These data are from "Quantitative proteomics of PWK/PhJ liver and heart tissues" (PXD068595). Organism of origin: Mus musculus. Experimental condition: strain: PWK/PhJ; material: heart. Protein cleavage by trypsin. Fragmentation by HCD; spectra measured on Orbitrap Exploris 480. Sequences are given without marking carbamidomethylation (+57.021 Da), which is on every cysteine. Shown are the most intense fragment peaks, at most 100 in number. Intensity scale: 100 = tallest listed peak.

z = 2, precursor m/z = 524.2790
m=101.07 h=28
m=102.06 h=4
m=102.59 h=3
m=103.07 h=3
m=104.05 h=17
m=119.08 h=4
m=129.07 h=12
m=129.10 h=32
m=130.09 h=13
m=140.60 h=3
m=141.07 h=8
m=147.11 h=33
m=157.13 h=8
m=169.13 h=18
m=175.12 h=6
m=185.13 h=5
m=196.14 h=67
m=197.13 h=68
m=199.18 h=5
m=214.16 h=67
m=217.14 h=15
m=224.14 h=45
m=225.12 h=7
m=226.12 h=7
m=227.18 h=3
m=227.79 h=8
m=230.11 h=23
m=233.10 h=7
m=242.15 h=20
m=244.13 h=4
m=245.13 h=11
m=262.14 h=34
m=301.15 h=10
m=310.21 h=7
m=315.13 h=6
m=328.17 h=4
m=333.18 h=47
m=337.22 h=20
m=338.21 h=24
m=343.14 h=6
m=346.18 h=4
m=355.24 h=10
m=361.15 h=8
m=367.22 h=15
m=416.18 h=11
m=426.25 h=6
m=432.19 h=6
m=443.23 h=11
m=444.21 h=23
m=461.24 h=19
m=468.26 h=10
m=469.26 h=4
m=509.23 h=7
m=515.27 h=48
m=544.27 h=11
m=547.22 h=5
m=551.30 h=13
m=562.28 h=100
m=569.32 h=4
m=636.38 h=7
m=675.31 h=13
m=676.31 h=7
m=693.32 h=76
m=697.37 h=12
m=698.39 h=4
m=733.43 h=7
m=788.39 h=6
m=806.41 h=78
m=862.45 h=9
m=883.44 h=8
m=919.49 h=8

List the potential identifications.
QLLMTQADK
Certainty: confident

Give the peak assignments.
101.07 is a1, 104.05 is imm. M, 129.10 is y1-H2O, 130.09 is y1-NH3, 147.11 is y1, 199.18 is LL-CO internal, 214.16 is a2, 217.14 is LM-CO internal, 224.14 is b2-H2O, 225.12 is b2-NH3, 227.18 is LL internal, 230.11 is TQ internal, 233.10 is MT internal, 242.15 is b2, 244.13 is y2-H2O, 245.13 is LM internal, 262.14 is y2, 301.15 is TQA internal, 315.13 is QAD internal, 328.17 is LMT-H2O internal, 333.18 is y3, 337.22 is b3-H2O, 338.21 is b3-NH3, 343.14 is MTQ-H2O internal, 346.18 is LMT internal, 355.24 is b3, 361.15 is MTQ internal, 416.18 is TQAD internal, 432.19 is MTQA internal, 443.23 is y4-H2O, 444.21 is y4-NH3, 461.24 is y4, 468.26 is b4-H2O, 515.27 is p-H2O++, 544.27 is y5-H2O, 562.28 is y5, 675.31 is y6-H2O, 693.32 is y6, 697.37 is b6-H2O, 806.41 is y7, 883.44 is b8-H2O, 919.49 is y8

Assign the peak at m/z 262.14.
m/z 262.14 is assigned as y2, that is, the last 2 residues (DK), charge 1+.

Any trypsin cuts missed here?
It has none.

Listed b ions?
b2 and b3.